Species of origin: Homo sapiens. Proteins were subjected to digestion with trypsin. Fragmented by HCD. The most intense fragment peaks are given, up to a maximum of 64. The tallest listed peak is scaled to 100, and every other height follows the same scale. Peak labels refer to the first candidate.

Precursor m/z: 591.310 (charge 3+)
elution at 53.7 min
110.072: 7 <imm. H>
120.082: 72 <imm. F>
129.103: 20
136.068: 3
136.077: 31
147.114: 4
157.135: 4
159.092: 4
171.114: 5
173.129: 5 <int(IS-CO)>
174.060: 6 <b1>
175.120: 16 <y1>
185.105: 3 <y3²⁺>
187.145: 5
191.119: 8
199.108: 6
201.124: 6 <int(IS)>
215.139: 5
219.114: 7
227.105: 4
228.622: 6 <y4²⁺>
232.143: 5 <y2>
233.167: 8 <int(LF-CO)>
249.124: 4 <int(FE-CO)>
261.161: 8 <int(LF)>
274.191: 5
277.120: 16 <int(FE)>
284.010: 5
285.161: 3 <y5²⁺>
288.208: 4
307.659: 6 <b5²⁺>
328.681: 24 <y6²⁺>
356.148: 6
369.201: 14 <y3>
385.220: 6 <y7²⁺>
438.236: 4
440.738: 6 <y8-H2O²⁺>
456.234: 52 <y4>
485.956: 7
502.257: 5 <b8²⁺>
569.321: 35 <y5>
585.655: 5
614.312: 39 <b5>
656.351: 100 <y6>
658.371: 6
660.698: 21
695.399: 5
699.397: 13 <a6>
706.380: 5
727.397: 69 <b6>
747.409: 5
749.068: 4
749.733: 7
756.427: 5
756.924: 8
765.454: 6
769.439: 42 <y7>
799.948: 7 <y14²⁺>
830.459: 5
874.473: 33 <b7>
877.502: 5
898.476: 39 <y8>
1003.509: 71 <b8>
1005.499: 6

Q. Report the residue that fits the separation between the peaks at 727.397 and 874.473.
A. A difference of 147.076 is observed; it matches phenylalanine (F), residue mass 147.068.

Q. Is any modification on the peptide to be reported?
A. Yes. Modification(s): acetylation on the N-terminus.

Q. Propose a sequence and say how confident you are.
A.
- [Acetyl]-MGRVQLFEISLSHGR, fairly high, 90%

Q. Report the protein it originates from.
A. Arrestin domain-containing protein 1 (ARRDC1, Q8N5I2), residues 1 to 15.

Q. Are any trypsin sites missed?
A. 1; cleavage was missed after R3.